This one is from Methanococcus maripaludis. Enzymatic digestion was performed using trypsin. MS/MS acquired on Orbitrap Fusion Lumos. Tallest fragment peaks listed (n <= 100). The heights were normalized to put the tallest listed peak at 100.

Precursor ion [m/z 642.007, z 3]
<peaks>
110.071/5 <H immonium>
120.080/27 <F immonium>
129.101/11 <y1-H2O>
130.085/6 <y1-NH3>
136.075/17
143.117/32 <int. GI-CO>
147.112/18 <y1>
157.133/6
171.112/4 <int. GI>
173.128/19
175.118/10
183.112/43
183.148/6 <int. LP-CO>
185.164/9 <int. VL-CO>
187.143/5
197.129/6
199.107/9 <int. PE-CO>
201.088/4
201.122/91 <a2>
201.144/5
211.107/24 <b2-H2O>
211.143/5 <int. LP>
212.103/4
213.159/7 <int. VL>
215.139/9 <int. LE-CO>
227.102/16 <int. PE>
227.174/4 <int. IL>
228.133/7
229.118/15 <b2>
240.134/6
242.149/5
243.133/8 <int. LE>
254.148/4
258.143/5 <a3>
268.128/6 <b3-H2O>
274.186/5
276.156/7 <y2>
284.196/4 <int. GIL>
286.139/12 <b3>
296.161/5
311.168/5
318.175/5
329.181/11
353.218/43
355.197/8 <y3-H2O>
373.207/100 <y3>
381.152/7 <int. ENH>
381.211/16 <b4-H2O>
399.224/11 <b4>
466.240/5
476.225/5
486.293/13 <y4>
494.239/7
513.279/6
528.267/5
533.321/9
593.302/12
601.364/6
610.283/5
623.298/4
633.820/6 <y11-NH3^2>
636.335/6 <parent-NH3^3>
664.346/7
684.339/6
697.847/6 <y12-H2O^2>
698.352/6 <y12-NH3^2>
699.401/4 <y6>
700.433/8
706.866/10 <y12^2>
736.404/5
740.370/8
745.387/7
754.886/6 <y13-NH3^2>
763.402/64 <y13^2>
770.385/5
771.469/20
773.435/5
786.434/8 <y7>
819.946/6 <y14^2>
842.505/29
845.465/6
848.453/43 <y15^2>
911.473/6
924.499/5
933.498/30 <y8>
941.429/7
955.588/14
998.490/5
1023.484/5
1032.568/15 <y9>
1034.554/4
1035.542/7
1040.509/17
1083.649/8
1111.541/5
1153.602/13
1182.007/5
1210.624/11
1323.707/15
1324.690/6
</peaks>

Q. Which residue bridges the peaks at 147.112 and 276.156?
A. Here the gap is 129.044, a match for glutamate (E) with its residue mass of 129.043.

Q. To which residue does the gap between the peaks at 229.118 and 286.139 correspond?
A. Peak-to-peak difference 57.021; matches glycine (G), residue mass 57.021.

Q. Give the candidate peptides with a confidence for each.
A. {"EVGILENHVFSNVLPEK": 0.99}

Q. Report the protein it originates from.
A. Copper-translocating P-type ATPase (H0S71_02515, A0A8T3VWU5), residues 573 to 589 (other genes whose proteins hold it: 3).

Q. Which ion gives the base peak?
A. You are looking at y3 at m/z 373.207, which corresponds to the last 3 residues (PEK), charge 1+.

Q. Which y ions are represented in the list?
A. y1, y2, y3, y4, y6, y7, y8, y9, y12, y13, y14 and y15.